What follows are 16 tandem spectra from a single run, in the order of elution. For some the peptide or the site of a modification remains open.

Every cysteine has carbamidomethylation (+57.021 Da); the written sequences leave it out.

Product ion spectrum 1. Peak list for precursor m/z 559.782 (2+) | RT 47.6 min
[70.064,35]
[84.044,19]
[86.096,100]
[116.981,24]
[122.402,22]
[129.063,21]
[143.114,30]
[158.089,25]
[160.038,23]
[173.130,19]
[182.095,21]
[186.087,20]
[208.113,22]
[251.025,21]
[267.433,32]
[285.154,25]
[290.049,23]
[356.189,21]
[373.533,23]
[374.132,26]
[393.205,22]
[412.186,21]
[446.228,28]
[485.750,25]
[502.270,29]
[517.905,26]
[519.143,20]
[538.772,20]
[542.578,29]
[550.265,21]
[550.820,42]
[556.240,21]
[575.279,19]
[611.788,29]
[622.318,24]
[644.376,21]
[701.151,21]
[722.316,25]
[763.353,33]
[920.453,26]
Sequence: unknown

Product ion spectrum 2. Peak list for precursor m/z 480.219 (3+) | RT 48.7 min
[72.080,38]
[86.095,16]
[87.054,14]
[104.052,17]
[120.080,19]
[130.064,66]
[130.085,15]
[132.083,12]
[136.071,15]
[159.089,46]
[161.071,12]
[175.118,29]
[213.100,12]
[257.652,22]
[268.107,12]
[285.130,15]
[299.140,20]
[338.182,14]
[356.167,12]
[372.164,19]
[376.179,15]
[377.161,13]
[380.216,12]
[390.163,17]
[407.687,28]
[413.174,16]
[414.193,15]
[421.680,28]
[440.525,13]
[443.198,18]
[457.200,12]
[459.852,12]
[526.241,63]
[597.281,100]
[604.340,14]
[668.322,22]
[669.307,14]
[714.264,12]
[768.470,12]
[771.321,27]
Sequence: FHQGDWAAGMYR
Certainty: 99%
Explained intensity: 50%; Specificity: one end was not made by the enzyme
Assignments:
y1	175.118
y2	338.182
y4	526.241
y5	597.281
y5(2+)	299.140
y6	668.322
b2	285.130
b6	771.321
b7(2+)	421.680
b8(2+)	457.200
b6-H2O(2+)	377.161
b7-NH3(2+)	413.174
imm. M	104.052
imm. F	120.080
imm. W	159.089

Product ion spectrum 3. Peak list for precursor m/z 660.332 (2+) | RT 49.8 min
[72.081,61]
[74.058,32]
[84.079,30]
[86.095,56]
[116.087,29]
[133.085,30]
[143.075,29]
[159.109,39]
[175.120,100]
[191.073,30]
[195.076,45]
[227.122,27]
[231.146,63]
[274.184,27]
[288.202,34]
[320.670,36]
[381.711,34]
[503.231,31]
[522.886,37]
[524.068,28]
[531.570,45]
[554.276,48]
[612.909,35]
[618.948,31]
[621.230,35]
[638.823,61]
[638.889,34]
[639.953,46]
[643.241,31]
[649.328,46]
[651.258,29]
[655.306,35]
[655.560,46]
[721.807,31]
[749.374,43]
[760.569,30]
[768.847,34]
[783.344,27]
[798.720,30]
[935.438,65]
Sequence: AAAK(+43.01)DAAQMMIR
Certainty: 40%
Assignments:
y1	175.120
y2	288.202
y6	749.374
y8	935.438
imm. L/I	86.095

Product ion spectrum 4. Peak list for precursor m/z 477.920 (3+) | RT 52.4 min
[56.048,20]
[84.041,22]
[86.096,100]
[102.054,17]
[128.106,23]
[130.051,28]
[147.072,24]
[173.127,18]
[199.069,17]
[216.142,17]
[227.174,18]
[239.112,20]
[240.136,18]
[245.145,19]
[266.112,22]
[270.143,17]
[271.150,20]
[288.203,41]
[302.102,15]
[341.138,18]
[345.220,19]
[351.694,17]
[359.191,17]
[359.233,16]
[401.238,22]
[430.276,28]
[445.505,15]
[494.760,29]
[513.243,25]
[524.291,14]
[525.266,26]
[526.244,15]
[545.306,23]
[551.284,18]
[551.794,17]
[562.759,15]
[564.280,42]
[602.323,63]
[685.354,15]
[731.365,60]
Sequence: SSILEK(+43.01)EGDAAIR
Certainty: 90%
Explained intensity: 44%
Assignments:
y2	288.203
y4	430.276
y5	545.306
y6	602.323
y7	731.365
b4	401.238
y10-NH3(2+)	564.280
b3-H2O	270.143
int(IL)	227.174
imm. L/I	86.096
imm. E	102.054

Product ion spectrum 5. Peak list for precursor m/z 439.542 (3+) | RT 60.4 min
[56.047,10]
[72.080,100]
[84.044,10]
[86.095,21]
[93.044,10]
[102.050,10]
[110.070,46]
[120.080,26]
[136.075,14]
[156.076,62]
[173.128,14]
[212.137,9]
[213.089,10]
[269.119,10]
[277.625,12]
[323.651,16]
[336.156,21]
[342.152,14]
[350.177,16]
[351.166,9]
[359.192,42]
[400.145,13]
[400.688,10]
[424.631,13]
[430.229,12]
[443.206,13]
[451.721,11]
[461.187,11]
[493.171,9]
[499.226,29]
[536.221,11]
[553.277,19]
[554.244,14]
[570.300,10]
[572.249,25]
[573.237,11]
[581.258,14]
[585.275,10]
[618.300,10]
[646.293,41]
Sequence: FVHDFVETWH
Certainty: 99%
Explained intensity: 62%; Specificity: one end was not made by the enzyme
Assignments:
y1	156.076
y2	342.152
y3	443.206
y4	572.249
y5(2+)	336.156
y9(2+)	585.275
b4	499.226
b5	646.293
b5(2+)	323.651
b9(2+)	581.258
y4-H2O	554.244
y4-H2O(2+)	277.625
y6-H2O(2+)	400.688
a5	618.300
imm. V	72.080
imm. E-H2O	84.044
imm. H	110.070
imm. F	120.080

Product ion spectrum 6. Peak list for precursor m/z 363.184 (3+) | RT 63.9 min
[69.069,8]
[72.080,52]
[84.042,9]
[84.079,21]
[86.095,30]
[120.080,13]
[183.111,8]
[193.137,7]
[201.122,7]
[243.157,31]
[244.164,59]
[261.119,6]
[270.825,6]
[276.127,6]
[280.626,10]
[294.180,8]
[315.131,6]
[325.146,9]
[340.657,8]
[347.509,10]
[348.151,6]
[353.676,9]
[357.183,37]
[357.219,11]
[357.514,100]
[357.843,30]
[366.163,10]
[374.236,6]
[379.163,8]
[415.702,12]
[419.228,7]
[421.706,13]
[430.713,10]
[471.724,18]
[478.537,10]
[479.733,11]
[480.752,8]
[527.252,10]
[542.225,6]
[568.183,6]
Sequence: no confident match

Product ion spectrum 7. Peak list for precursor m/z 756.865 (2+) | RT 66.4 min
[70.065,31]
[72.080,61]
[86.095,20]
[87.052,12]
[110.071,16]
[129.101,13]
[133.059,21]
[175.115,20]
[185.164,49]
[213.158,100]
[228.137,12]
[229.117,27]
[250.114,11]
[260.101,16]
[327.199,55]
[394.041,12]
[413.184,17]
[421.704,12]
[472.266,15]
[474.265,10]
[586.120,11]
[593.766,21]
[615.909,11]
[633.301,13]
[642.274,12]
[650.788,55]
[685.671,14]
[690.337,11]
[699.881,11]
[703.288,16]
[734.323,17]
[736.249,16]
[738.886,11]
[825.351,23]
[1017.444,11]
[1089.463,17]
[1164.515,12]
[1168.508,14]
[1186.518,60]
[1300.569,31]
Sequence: VLNPTYVEVEVDN plus a sodium ion in place of a proton (+21.982 Da), site not determined
Certainty: 40%
Assignments:
y1	133.059
y7	825.351
y9	1089.463
y10	1186.518
y11	1300.569
b2	213.158
b3	327.199
y10-H2O	1168.508
a2	185.164
int(VE)	229.117
imm. P	70.065
imm. V	72.080
imm. L/I	86.095

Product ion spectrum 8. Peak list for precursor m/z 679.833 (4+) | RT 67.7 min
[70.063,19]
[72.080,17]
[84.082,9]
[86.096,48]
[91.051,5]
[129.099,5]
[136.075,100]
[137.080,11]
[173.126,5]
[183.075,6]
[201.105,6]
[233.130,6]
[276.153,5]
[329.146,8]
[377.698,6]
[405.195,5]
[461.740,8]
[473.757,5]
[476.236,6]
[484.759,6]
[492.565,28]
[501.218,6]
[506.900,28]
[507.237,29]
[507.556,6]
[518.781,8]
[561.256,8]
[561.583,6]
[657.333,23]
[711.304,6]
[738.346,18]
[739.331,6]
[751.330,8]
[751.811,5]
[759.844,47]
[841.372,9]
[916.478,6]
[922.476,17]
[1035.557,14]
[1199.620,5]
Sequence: SAFHLTPPAIYPGGSSAYDK(+43.01)HAEEK
Certainty: 35%
Assignments:
y2	276.153
y3	405.195
y4	476.236
y14(2+)	759.844
y14(3+)	506.900
y15(2+)	841.372
y15(3+)	561.256
b6	657.333
b7(2+)	377.698
b9	922.476
b9(2+)	461.740
b10	1035.557
y14-NH3(2+)	751.330
imm. P	70.063
imm. K-NH3	84.082
imm. L/I	86.096
imm. Y	136.075
imm. Y 13C	137.080
y14(3+) 13C	507.237

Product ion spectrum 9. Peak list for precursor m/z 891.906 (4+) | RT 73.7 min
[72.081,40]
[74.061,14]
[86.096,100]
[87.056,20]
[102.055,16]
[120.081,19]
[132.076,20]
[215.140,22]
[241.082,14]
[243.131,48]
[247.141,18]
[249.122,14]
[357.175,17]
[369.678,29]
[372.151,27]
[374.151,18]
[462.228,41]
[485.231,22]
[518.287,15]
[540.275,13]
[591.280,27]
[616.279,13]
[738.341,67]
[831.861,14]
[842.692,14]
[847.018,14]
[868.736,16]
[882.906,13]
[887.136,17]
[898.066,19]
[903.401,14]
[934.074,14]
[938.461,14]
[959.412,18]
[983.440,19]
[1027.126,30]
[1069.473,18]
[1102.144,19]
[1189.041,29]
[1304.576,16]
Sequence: IENQMLDDVEGGYTIHHPTDEETTVFEASER selected as M+2
Certainty: 90%
Explained intensity: 72%
Assignments:
y4	462.228
y5	591.280
y6	738.341
y6(2+)	369.678
y8	938.461
y23(3+)	868.736
y28(3+)	1069.473
b2	243.131
b3	357.175
b4	485.231
b5	616.279
b8	959.412
b21-H2O(2+)	1189.041
b23-NH3(2+)	1304.576
a2	215.140
precursor-NH3(4+)	887.136
int(ENQ)	372.151
int(NQM)	374.151
imm. V	72.081
imm. T	74.061
imm. L/I	86.096
imm. N	87.056
imm. E	102.055
imm. F	120.081

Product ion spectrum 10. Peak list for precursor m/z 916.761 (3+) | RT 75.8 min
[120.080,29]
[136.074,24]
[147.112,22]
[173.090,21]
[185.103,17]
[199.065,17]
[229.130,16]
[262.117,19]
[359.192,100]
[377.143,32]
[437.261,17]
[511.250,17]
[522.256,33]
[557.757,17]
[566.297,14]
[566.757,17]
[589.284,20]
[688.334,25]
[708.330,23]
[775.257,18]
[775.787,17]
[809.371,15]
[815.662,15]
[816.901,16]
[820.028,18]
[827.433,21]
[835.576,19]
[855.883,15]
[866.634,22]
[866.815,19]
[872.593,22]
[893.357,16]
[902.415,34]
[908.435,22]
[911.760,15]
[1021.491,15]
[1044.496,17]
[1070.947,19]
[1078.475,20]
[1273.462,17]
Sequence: IPDGAAYFATGGFDSEQAAK(+43.01)DAYPDK
Certainty: 40%
Assignments:
y1	147.112
y3	359.192
y4	522.256
y9	1021.491
y9(2+)	511.250
b7	688.334
b21(2+)	1078.475
int(GGF)	262.117
int(GGFD)	377.143
imm. F	120.080
imm. Y	136.074

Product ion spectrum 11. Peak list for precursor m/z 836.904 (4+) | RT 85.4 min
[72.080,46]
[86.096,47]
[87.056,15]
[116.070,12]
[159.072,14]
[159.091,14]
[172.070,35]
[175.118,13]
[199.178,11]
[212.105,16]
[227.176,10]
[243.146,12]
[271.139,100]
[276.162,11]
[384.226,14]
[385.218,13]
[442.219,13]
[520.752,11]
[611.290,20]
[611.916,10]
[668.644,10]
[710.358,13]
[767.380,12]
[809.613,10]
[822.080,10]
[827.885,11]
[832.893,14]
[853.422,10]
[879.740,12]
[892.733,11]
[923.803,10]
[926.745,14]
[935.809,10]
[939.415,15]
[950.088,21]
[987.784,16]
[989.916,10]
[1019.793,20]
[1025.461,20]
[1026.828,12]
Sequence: NGVILATGGLGQVYDHTTNAVANTGDGVAMAYR + a potassium ion in place of a proton (+37.956 Da) (site open)
Certainty: 40%
Assignments:
y1	175.118
y5	611.290
y6	710.358
y7	767.380
y9	939.415
y10(2+)	520.752
y26(3+)	892.733
y28(3+)	950.088
y29(3+)	987.784
y30(3+)	1025.461
b2	172.070
b3	271.139
b4	384.226
a1	87.056
a3	243.146
int(IL-CO)	199.178
int(IL)	227.176
imm. V	72.080
imm. L/I	86.096

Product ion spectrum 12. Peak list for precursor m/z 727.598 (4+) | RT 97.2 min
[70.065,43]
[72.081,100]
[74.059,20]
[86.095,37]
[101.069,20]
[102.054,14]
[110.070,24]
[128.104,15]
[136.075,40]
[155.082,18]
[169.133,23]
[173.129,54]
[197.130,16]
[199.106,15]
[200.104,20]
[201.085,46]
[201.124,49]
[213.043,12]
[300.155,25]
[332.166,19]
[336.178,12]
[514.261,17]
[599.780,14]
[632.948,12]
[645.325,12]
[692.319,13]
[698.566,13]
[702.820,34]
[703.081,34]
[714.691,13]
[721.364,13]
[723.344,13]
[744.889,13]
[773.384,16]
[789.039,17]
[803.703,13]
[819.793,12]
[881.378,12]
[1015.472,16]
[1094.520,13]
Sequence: TVAEVYGAADGEEK(+43.01)FVHDFVETWHK
Certainty: 30%
Assignments:
y1(2+)	74.059
y9(2+)	599.780
y18(2+)	1094.520
b2	201.124
b6-H2O	645.325
b8-H2O	773.384
a2	173.129
precursor-NH3(4+)	723.344
int(GAA)	200.104
int(VAE)	300.155
imm. V	72.081
imm. E	102.054
imm. H	110.070
imm. Y	136.075

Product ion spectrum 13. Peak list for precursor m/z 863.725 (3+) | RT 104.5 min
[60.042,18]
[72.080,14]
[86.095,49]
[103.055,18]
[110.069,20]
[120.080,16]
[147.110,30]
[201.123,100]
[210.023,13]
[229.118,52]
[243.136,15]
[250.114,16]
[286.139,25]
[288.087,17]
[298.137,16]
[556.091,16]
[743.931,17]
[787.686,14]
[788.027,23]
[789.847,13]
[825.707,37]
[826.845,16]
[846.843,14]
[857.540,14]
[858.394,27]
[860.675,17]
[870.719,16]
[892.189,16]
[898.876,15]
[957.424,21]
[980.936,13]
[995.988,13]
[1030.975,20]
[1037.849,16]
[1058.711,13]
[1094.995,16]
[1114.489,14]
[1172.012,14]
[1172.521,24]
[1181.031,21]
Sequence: no reliable match

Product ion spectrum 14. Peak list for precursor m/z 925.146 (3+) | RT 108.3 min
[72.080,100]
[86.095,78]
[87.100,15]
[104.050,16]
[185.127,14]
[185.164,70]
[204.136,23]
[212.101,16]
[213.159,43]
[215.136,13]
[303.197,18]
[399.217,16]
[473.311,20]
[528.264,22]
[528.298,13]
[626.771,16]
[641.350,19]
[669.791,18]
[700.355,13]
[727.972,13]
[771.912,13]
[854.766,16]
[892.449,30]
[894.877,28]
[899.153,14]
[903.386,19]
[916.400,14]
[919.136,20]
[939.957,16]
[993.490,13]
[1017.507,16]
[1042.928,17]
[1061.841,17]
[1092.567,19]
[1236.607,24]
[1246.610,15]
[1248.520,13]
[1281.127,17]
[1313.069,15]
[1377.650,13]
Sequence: VLADELTDQLDSPTLVEGLPGVGLVGK + a calcium ion in place of two protons (+37.947 Da) (site open)
Certainty: 40%
Assignments:
y2	204.136
y3	303.197
y5	473.311
y25(2+)	1281.127
b2	213.159
b4	399.217
b5	528.264
b6	641.350
y24-H2O(2+)	1236.607
a2	185.164
precursor-H2O(3+)	919.136
int(LA)	185.127
imm. V	72.080
imm. L/I	86.095
imm. L/I 13C	87.100

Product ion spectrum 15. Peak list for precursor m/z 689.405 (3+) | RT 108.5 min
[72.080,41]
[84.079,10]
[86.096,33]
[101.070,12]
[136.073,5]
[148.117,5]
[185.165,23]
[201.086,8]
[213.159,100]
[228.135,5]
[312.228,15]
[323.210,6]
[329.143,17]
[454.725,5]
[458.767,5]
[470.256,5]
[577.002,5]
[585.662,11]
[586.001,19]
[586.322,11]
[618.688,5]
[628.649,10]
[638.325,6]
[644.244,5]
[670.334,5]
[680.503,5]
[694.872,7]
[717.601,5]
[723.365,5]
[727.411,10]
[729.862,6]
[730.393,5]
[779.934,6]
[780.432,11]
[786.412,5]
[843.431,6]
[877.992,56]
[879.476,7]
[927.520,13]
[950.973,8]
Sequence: VLVPVAVLEGQVIPDQVIR, carrying a sodium ion in place of a proton (+21.982 Da) at an undetermined site
Certainty: 30%
Assignments:
y6	727.411
y11(2+)	638.325
y12(2+)	694.872
y14(2+)	779.934
y16(2+)	877.992
y16(3+)	585.662
y17(2+)	927.520
y17(3+)	618.688
b2	213.159
b3	312.228
a2	185.165
int(QV)	228.135
imm. V	72.080
imm. L/I	86.096
imm. Q	101.070
y16(3+) 13C	586.001
y14(2+) 13C	780.432

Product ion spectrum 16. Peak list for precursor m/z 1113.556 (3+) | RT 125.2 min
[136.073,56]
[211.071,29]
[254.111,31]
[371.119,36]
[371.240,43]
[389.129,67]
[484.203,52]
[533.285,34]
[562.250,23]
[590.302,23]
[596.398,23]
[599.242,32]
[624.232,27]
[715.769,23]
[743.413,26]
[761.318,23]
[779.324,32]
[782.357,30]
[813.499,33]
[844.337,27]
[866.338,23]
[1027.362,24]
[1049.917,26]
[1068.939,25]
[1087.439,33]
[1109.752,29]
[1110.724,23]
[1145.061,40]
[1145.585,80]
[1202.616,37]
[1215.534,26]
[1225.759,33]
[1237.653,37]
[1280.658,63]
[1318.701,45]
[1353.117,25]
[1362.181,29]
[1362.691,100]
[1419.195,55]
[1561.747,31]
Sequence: N(+0.98)GDTLNYSAISELTTYYIGFSMSNVPKPVR
Certainty: 90%
Explained intensity: 43%
Assignments:
y3	371.240
y5	596.398
y12	1318.701
y20(2+)	1145.061
y23(2+)	1280.658
y24(2+)	1362.181
y25(2+)	1419.195
b4	389.129
b7	779.324
b8	866.338
b4-H2O	371.119
b5-H2O	484.203
b6-NH3	599.242
b7-H2O	761.318
imm. Y	136.073

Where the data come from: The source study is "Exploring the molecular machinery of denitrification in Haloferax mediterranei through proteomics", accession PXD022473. The sample material stems from Haloferax mediterranei ATCC 33500. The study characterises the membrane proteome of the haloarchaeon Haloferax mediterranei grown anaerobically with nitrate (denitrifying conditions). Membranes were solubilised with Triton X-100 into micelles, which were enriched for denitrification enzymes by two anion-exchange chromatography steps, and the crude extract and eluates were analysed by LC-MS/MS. Experimental condition: strain: R-4 (ATCC 33500); material: membrane fraction (detergent micelles); genotype: wild type; treatment: anaerobic with 50 mM nitrate (denitrifying); time: 6 days anaerobic incubation; medium: 20% salt water with 0.5% yeast extract; extract: Triton X-100 solubilised membrane proteins; method: reversed-phase peptide LC, positive ESI QTOF, Auto MS/MS. Enzyme: trypsin. Fragmentation type: CID.